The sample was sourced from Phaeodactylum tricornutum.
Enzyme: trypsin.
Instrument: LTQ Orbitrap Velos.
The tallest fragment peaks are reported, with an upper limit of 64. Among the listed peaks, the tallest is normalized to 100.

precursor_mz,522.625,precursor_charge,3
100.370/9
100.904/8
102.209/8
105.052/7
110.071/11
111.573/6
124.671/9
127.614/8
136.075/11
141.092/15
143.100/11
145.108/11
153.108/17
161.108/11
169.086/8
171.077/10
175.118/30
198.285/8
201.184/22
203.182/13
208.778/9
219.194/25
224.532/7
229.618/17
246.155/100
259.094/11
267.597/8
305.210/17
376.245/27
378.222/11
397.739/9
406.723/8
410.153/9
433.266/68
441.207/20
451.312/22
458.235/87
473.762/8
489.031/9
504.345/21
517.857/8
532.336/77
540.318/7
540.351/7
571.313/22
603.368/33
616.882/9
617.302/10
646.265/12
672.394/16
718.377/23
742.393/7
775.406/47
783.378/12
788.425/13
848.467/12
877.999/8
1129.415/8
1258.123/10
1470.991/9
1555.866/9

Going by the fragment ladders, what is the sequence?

The precursor is at m/z 522.625, its charge is 3+, and its neutral mass is 1564.853 Da.

y ladder, starting at 19.018 for water plus a proton, read from the C-terminus:
y1 175.118: +156.100 = R
y2 246.155: +71.037 = A
y4 458.235: +212.080 = a gap consistent with D + P
y5 571.313: +113.078 = L/I
y6 718.377: +147.064 = F
y7 775.406: +57.029 = G
Delta mass, final y ion to intact peptide (MH+): 790.45 = an unresolved gap

The b ladder begins at 1.007 (a proton) and is read from the N-terminus:
b1 376.245: +375.238 = A with the terminal +304.21
b2 433.266: +57.021 = G
b3 532.336: +99.070 = V
b4 603.368: +71.032 = A
b ion 848.467: +245.099 = a gap consistent with M + N

The complement of y 775.406 lies 188.09 from b 603.368: a gap consistent with S + T

Partial sequence: [+304.2054]-AGVA[188.09 Da]GFL[212.080 Da]AR. Read L as L or I.

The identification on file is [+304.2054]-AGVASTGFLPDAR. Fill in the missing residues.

The gap of 188.09 is ST, calculated 188.080.
The gap of 212.080 is PD, calculated 212.080.
Whole peptide: calculated 1564.852 Da, measured 1564.853.

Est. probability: 99%
Matched peaks:
175.118,y1
229.618,y4(2+)
246.155,y2
305.210,intact tag
376.245,b1
433.266,b2
441.207,y4-17
458.235,y4
504.345,a3
532.336,b3
571.313,y5
603.368,b4
672.394,b5-18
718.377,y6
775.406,y7
848.467,b7